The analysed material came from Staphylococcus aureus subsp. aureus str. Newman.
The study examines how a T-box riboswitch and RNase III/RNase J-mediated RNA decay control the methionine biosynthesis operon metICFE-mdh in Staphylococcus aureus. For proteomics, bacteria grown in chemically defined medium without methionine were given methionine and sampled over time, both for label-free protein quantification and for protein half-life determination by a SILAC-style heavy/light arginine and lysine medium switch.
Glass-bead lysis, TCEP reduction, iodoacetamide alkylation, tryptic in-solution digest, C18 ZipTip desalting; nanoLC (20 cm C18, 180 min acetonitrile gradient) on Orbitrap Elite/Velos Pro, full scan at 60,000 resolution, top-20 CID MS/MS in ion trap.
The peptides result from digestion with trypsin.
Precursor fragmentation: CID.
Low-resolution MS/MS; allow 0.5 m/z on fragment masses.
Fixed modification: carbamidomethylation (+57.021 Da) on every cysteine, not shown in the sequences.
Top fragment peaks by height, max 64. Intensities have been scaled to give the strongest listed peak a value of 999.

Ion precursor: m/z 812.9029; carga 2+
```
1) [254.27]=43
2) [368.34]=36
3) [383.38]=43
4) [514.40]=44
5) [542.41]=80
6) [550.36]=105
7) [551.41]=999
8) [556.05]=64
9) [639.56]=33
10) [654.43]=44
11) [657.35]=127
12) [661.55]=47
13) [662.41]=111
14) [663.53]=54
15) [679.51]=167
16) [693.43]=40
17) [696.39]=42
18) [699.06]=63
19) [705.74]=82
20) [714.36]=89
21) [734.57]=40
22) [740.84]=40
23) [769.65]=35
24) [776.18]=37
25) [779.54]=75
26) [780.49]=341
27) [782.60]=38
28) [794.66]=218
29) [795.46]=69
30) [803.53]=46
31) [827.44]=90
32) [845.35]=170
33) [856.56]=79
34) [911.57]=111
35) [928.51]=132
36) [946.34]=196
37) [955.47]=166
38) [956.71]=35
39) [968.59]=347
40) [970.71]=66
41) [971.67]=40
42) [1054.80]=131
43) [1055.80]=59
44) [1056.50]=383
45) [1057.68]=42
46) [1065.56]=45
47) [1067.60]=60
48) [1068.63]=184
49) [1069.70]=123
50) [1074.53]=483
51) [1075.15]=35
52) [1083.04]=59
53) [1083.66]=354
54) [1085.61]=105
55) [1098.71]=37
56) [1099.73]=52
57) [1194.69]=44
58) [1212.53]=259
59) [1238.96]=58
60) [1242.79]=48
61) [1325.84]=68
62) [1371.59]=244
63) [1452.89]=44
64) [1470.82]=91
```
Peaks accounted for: {"y2+ +VK(+8.01)": 254.27, "y3+ +E": 383.38, "y5+ +PA": 551.41, "y6+ +Q": 679.51, "y7+ +T": 780.49, "y8+ +M": 911.57, "y9+ +G": 968.59, "y10+ +D": 1083.66, "y11+ +E": 1212.53, "y12+ +L": 1325.84, "b5+": 542.41, "b6+ +D": 657.35, "b7+ +G": 714.36, "b8+ +M": 845.35, "b9+ +T": 946.34, "b10+ +Q": 1074.53, "b12+ +PA": 1242.79, "b13+ +E": 1371.59, "b14+ +V": 1470.82, "y6-H2O+": 661.55, "y6-NH3+": 662.41, "y10-H2O+": 1065.56, "y11-H2O+": 1194.69, "b7-H2O+": 696.39, "b8-H2O+": 827.44, "b9-H2O+": 928.51, "b10-H2O+": 1056.50, "b14-H2O+": 1452.89, "a5+": 514.40, "b10-H2O+ M+1": 1057.68}
Proposed peptide: GIELEDGMTQPAEVK(+8.01)
Reliability: 0.99
Mods: a heavy SILAC label on K15; Formula: C62[13C]6H113N15[15N]2O26S; Theoretical neutral mass: 1623.7905 Da; Explained intensity: 69%; Source protein: Pseudouridine synthase (rluB, A0A0H3K887); Protein's organism: Staphylococcus aureus